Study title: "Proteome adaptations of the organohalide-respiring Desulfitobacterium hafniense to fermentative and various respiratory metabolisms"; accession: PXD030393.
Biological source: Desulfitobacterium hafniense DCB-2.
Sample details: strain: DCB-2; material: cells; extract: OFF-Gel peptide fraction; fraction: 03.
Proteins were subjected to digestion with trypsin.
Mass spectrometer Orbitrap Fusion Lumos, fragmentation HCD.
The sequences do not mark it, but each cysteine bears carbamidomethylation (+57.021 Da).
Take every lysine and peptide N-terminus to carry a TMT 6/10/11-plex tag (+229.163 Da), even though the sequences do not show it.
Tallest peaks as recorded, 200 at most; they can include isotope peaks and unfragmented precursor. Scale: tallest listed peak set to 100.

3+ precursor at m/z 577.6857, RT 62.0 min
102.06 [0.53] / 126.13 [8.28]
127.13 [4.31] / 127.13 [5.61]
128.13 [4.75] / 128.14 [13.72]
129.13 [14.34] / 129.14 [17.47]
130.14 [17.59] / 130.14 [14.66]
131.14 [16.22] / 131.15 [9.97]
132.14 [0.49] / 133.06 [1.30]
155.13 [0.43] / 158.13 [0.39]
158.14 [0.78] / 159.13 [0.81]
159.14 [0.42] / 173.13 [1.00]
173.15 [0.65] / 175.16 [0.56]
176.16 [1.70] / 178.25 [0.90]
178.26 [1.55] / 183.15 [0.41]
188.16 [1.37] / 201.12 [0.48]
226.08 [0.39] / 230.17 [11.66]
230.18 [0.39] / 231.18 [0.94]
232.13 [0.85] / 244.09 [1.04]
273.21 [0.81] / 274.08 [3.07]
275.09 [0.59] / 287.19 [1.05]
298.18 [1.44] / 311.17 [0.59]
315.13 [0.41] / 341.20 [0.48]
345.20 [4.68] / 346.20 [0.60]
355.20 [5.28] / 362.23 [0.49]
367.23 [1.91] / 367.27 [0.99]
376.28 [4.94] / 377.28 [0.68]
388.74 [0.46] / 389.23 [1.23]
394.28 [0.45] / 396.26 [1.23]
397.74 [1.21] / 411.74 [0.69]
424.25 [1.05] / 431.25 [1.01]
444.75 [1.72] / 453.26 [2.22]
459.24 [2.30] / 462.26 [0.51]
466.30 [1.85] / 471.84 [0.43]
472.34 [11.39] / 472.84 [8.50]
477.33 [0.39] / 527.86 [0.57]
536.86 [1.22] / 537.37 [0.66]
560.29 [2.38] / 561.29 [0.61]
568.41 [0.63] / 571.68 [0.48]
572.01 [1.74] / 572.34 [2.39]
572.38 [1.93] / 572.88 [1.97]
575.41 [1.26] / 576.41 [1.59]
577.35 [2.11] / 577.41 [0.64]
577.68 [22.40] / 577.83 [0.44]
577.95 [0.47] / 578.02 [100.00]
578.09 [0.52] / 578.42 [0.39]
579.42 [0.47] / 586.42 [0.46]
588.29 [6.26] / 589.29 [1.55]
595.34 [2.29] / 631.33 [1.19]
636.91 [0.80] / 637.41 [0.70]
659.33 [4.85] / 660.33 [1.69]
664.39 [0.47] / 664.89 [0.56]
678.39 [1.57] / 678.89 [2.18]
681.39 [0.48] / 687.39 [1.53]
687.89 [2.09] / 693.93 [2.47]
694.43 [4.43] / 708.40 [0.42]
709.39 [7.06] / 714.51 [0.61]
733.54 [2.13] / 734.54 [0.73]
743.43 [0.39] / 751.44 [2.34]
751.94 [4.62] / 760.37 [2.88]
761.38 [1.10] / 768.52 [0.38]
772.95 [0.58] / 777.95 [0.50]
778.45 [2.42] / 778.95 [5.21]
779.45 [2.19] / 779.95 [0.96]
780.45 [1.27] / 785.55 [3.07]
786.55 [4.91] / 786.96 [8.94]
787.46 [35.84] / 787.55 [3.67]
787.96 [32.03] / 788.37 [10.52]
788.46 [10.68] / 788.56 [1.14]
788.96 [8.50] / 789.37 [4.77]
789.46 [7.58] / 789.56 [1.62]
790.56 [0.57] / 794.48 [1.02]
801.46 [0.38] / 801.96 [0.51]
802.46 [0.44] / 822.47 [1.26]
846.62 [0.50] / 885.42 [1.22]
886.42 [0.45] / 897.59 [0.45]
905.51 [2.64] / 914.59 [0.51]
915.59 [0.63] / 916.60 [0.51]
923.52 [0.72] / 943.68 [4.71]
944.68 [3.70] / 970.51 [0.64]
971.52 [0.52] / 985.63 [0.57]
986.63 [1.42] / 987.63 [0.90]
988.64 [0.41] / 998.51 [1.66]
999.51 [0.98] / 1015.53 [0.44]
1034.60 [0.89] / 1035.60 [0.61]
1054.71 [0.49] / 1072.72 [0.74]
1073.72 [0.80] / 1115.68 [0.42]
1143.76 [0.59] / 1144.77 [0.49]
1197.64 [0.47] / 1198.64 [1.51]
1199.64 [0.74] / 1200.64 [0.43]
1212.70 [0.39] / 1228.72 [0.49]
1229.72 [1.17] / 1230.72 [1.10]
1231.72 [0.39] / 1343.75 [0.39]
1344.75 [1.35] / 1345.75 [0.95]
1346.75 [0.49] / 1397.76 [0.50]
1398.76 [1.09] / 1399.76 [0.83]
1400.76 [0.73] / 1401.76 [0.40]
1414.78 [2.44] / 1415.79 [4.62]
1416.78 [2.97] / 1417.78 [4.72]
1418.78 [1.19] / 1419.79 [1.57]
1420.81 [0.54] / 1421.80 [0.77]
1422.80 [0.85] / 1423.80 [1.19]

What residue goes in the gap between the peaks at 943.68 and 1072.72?
Subtraction gives 129.04, which matches the residue mass of glutamate (E) (129.04).

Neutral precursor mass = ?
Take the m/z, subtract 1.00728, multiply what remains by 3, and you get 1730.035 Da.

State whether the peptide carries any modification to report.
Negative.

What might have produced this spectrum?
DNEAEPIKK, 99%

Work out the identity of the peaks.
102.06	imm. E
126.13	reporter ion
127.13	reporter ion
127.13	reporter ion
128.13	reporter ion
128.14	reporter ion
129.13	reporter ion
129.14	reporter ion
130.14	reporter ion
130.14	reporter ion
131.14	reporter ion
131.15	reporter ion
132.14	reporter ion isotope
230.17	tag ion
231.18	tag ion isotope
315.13	int NEA
345.20	b(1)
346.20	b(1) isotope
367.27	y(2)^2
376.28	y(1)
377.28	y(1) isotope
431.25	a(2)
459.24	b(2)
472.34	y(4)^2
472.84	y(4)^2 isotope
527.86	y(5)-H2O^2
536.86	y(5)^2
537.37	y(5)^2 isotope
560.29	a(3)
561.29	a(3) isotope
568.41	int PIK
571.68	parent-H2O^3
572.01	parent-NH3^3
572.34	parent-NH3^3 isotope
572.38	y(6)^2
572.88	y(6)^2 isotope
577.68	parent^3
588.29	b(3)
589.29	b(3) isotope
631.33	a(4)
636.91	y(7)^2
637.41	y(7)^2 isotope
659.33	b(4)
660.33	b(4) isotope
678.39	b(8)^2
678.89	b(8)^2 isotope
693.93	y(8)^2
733.54	y(2)
734.54	y(2) isotope
760.37	a(5)
761.38	a(5) isotope
788.37	b(5)
846.62	y(3)
885.42	b(6)
886.42	b(6) isotope
943.68	y(4)
944.68	y(4) isotope
970.51	a(7)
971.52	a(7) isotope
998.51	b(7)
999.51	b(7) isotope
1054.71	y(5)-H2O
1072.72	y(5)
1073.72	y(5) isotope
1143.76	y(6)
1144.77	y(6) isotope

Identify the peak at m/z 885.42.
For m/z 885.42, the assignment is b(6): the first 6 residues (DNEAEP), charge 1+.